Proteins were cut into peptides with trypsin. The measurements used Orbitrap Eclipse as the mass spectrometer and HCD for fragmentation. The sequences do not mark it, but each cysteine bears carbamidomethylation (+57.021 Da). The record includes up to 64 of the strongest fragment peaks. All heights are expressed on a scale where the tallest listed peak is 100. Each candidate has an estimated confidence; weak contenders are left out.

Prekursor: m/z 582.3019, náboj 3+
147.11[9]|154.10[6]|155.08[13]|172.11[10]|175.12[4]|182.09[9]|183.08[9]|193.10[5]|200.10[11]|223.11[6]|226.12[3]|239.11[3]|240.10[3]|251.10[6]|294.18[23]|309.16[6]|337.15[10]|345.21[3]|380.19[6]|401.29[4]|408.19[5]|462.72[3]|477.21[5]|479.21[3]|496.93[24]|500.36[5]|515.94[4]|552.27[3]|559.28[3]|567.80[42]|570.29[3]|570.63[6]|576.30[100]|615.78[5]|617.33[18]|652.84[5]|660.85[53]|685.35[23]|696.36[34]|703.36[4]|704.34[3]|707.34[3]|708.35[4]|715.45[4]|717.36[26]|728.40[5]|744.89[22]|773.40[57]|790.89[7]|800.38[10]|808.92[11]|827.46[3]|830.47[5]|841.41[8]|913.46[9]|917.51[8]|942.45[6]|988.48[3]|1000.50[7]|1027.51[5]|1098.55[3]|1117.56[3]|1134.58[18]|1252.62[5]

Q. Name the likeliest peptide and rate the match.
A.
#1 QAGPASVPLRSEEEFK, probability 0.99

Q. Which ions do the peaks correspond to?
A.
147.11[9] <y1>|154.10[6] <?>|155.08[13] <internal GP>|172.11[10] <a2>|175.12[4] <?>|182.09[9] <b2-H2O>|183.08[9] <b2-NH3>|193.10[5] <?>|200.10[11] <b2>|223.11[6] <?>|226.12[3] <internal AGP>|239.11[3] <b3-H2O>|240.10[3] <b3-NH3>|251.10[6] <?>|294.18[23] <y2>|309.16[6] <?>|337.15[10] <b4-NH3>|345.21[3] <?>|380.19[6] <?>|401.29[4] <?>|408.19[5] <b5-NH3>|462.72[3] <y7^2>|477.21[5] <?>|479.21[3] <?>|496.93[24] <y13^3>|500.36[5] <?>|515.94[4] <y14^3>|552.27[3] <y4>|559.28[3] <y9-NH3^2>|567.80[42] <y9^2>|570.29[3] <?>|570.63[6] <?>|576.30[100] <precursor-H2O^3>|615.78[5] <?>|617.33[18] <y10^2>|652.84[5] <b13-H2O^2>|660.85[53] <y11^2>|685.35[23] <?>|696.36[34] <y12^2>|703.36[4] <?>|704.34[3] <?>|707.34[3] <?>|708.35[4] <?>|715.45[4] <?>|717.36[26] <b14-H2O^2>|728.40[5] <?>|744.89[22] <y13^2>|773.40[57] <y14^2>|790.89[7] <b15-H2O^2>|800.38[10] <?>|808.92[11] <y15^2>|827.46[3] <?>|830.47[5] <?>|841.41[8] <?>|913.46[9] <?>|917.51[8] <?>|942.45[6] <?>|988.48[3] <?>|1000.50[7] <?>|1027.51[5] <?>|1098.55[3] <?>|1117.56[3] <y9-NH3>|1134.58[18] <y9>|1252.62[5] <?>
Apparently also in the isolation window: YSLDPENPTK, charge 2, m/z 582.28; its peaks: 251.10 (b2), 345.21 (y3), 479.21 (b4), 685.35 (y6), 800.38 (y7), 913.46 (y8), 1000.50 (y9)